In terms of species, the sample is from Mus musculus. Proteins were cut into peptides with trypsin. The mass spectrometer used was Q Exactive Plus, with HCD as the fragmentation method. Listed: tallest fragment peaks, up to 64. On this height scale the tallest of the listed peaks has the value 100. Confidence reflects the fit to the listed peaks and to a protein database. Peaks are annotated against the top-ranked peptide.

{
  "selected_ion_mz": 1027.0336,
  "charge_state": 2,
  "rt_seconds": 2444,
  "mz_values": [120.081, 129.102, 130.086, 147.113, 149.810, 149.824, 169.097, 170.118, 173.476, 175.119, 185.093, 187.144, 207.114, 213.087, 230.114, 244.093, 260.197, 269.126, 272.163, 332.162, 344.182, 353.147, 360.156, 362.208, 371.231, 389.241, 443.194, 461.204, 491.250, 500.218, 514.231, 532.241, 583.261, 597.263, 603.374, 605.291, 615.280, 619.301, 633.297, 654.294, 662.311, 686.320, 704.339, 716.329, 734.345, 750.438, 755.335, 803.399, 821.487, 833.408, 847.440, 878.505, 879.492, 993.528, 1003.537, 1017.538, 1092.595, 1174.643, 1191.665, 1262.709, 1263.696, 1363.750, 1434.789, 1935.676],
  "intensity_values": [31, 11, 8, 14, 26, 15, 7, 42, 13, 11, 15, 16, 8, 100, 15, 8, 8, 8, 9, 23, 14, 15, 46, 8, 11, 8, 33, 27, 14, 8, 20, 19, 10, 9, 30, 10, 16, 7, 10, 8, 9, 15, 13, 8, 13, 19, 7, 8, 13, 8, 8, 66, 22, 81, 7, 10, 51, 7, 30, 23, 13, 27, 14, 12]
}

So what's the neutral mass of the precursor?
M = (m/z − 1.00728) × 2 = 2052.053 Da.

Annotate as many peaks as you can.
147.11	y1 +K
260.20	y2 +I
389.24	y3 +E
603.37	y4 +K(+86.04)
750.44	y5 +F
821.49	y6 +A
878.51	y7 +G
993.53	y8 +D
1092.60	y9 +V
1191.67	y10 +V
1262.71	y11 +A
1363.75	y12 +T
1434.79	y13 +A
129.10	y1-H2O
130.09	y1-NH3
371.23	y3-H2O
1174.64	y10-NH3
353.15	b4-H2O
500.22	b5-H2O
244.09	internal DGA
272.16	internal TAV
360.16	internal PDF
461.20	internal PDFT
491.25	internal FK(+86.04)E
532.24	internal PDFTA
120.08	imm F

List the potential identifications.
1) SAPDFTATAVVDGAFK(+86.04)EIK (probable, 90%)

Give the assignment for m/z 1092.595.
The ion y9 accounts for m/z 1092.595: the last 9 residues (VDGAFKEIK), charge 1+.

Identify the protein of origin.
Peroxiredoxin-2 (Prdx2, Q61171), residues 11 to 29.

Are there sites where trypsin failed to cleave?
Missed sites: 0.